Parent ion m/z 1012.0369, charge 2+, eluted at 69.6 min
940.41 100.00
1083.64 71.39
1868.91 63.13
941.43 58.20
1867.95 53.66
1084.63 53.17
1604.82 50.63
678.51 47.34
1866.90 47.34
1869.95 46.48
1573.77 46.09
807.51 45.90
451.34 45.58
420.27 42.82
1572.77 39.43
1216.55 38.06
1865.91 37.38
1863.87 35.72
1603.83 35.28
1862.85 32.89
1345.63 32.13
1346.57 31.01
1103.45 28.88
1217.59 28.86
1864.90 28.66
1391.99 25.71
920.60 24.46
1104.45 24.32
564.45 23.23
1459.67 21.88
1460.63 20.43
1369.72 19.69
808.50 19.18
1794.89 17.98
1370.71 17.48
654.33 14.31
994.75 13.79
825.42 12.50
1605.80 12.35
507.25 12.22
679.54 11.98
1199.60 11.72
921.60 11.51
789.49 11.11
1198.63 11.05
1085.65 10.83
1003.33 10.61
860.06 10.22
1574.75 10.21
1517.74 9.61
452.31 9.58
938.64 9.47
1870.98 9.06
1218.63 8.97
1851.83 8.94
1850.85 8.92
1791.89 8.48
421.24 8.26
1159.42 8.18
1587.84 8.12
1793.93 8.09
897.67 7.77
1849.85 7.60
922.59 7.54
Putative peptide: (tmtpro)-DSFGNDYIENLK(tmtpro) - firm
Theoretical neutral mass: 2022.0555 Da; Mass error: +1.8 ppm; Protein's organism: Homo sapiens; Order not fixed by the main ion series: G4-N5
Matched peaks:
940.41 100.00 <b6>
1083.64 71.39 <y6>
1868.91 63.13 <?>
941.43 58.20 <b6+i>
1867.95 53.66 <?>
1084.63 53.17 <y6+i>
1604.82 50.63 <?>
678.51 47.34 <y3>
1866.90 47.34 <?>
1869.95 46.48 <?>
1573.77 46.09 <b11+i>
807.51 45.90 <y4>
451.34 45.58 <y1>
420.27 42.82 <b1>
1572.77 39.43 <b11>
1216.55 38.06 <b8>
1865.91 37.38 <?>
1863.87 35.72 <?>
1603.83 35.28 <y11>
1862.85 32.89 <?>
1345.63 32.13 <b9>
1346.57 31.01 <b9+i>
1103.45 28.88 <b7>
1217.59 28.86 <b8+i>
1864.90 28.66 <?>
1391.99 25.71 <?>
920.60 24.46 <y5>
1104.45 24.32 <b7+i>
564.45 23.23 <y2>
1459.67 21.88 <b10>
1460.63 20.43 <b10+i>
1369.72 19.69 <y9>
808.50 19.18 <y4+i>
1794.89 17.98 <?>
1370.71 17.48 <y9+i>
654.33 14.31 <b3>
994.75 13.79 <?>
825.42 12.50 <b5>
1605.80 12.35 <?>
507.25 12.22 <b2>
679.54 11.98 <y3+i>
1199.60 11.72 <b8-NH3>
921.60 11.51 <y5+i>
789.49 11.11 <y4-H2O>
1198.63 11.05 <y7>
1085.65 10.83 <?>
1003.33 10.61 <precursor-H2O²⁺>
860.06 10.22 <?>
1574.75 10.21 <?>
1517.74 9.61 <?>
452.31 9.58 <y1+i>
938.64 9.47 <?>
1870.98 9.06 <?>
1218.63 8.97 <?>
1851.83 8.94 <?>
1850.85 8.92 <?>
1791.89 8.48 <?>
421.24 8.26 <b1+i>
1159.42 8.18 <?>
1587.84 8.12 <?>
1793.93 8.09 <?>
897.67 7.77 <?>
1849.85 7.60 <?>
922.59 7.54 <?>

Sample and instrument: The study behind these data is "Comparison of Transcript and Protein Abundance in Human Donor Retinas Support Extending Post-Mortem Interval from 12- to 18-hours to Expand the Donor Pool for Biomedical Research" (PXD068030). The biological source of the sample is Homo sapiens. Recorded for this sample: material: retina (macular punch inferior to fovea); mixed in multiplex: post-mortem interval 12 h and 18 h, 7 donors; fraction: high pH fraction 23% acetonitrile. Digest: trypsin. Peptides were fragmented with CID and the spectra were recorded on Orbitrap Eclipse. Fragment masses are of low resolution, good to about 0.5 m/z.